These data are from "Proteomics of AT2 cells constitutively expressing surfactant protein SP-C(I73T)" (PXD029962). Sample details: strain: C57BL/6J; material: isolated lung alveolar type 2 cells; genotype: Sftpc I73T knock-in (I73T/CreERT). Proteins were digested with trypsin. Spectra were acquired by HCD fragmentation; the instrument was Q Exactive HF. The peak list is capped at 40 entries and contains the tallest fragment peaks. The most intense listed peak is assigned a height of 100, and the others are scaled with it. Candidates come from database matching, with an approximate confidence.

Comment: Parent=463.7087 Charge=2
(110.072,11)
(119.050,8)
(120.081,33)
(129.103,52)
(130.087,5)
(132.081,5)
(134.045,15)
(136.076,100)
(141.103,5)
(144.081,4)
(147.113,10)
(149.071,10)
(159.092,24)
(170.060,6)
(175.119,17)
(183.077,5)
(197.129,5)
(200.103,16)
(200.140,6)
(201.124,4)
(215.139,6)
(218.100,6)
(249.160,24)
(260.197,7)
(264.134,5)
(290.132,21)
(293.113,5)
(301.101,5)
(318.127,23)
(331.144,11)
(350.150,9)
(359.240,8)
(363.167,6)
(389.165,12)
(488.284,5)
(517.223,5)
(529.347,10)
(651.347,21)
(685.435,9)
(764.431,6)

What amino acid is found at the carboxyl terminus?
Aspartate, i.e. D.

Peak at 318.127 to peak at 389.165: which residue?
The match is alanine (A): gap 71.038, residue mass 71.037.

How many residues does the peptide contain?
Residues: 7.

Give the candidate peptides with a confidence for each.
- WMAQYID - 0.95

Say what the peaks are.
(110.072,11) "?"
(119.050,8) "?"
(120.081,33) "?"
(129.103,52) "?"
(130.087,5) "?"
(132.081,5) "?"
(134.045,15) "y1"
(136.076,100) "Imm-Y"
(141.103,5) "?"
(144.081,4) "?"
(147.113,10) "?"
(149.071,10) "?"
(159.092,24) "Imm-W"
(170.060,6) "?"
(175.119,17) "?"
(183.077,5) "?"
(197.129,5) "?"
(200.103,16) "?"
(200.140,6) "?"
(201.124,4) "?"
(215.139,6) "?"
(218.100,6) "?"
(249.160,24) "?"
(260.197,7) "?"
(264.134,5) "?"
(290.132,21) "a2"
(293.113,5) "?"
(301.101,5) "?"
(318.127,23) "b2"
(331.144,11) "internal MAQ"
(350.150,9) "?"
(359.240,8) "?"
(363.167,6) "internal AQY"
(389.165,12) "b3"
(488.284,5) "?"
(517.223,5) "b4"
(529.347,10) "?"
(651.347,21) "?"
(685.435,9) "?"
(764.431,6) "?"
Probably mixed in: YLYEIAR (2+, m/z 464.25): 175.119 y1; 359.240 y3; 488.284 y4; 651.347 y5; 764.431 y6